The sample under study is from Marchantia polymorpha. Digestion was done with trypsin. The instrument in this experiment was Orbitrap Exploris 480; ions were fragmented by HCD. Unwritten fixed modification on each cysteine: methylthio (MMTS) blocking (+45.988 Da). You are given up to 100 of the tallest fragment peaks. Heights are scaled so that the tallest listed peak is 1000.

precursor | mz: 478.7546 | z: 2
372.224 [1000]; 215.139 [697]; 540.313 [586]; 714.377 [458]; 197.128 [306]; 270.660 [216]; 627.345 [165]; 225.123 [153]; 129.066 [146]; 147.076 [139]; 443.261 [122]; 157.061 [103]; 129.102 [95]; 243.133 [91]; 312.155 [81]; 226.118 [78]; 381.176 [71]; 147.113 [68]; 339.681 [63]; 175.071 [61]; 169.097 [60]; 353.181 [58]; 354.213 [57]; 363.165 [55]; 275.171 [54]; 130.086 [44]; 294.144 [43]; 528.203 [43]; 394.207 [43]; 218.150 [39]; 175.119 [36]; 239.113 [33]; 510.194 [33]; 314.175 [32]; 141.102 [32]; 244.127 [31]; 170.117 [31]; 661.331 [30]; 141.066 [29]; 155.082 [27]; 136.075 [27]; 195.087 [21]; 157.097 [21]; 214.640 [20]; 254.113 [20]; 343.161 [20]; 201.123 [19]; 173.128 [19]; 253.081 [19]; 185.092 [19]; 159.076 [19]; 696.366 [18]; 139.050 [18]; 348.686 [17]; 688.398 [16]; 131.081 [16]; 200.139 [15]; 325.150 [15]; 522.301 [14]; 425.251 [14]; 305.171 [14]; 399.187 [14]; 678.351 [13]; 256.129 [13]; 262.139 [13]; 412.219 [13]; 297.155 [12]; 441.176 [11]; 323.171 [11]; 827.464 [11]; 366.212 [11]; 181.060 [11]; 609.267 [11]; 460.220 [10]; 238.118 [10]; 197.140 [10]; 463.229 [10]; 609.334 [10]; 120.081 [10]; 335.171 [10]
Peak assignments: 129.066 (int(GA)); 129.102 (y1-H2O); 130.086 (y1-NH3); 141.102 (int(PA-CO)); 147.076 (int(SS-CO)); 147.113 (y1); 155.082 (int(PG)); 157.061 (int(SS-H2O)); 157.097 (int(SP-CO)); 169.097 (int(PA)); 175.071 (int(SS)); 185.092 (int(SP)); 200.139 (y2-H2O); 201.123 (y2-NH3); 215.139 (a2); 218.150 (y2); 225.123 (b2-H2O); 226.118 (int(APG)); 238.118 (int(SPA-H2O)); 243.133 (b2); 256.129 (int(SPA)); 270.660 (y6 2+); 275.171 (y3); 297.155 (int(APGA)); 305.171 (y7-H2O 2+); 312.155 (b3-H2O); 314.175 (y7 2+); 323.171 (int(PAPG)); 343.161 (int(SSPA)); 348.686 (y8-H2O 2+); 353.181 (int(SPAP)); 354.213 (y4-H2O); 372.224 (y4); 394.207 (int(PAPGA)); 399.187 (b4-H2O); 443.261 (y5); 540.313 (y6); 609.334 (y7-H2O); 627.345 (y7); 696.366 (y8-H2O); 714.377 (y8); 827.464 (y9)
Interpretation: ELSSPAPGAK (prob. 0.99)
Modifications: none
Backbone bonds with an ion: 9 of 9
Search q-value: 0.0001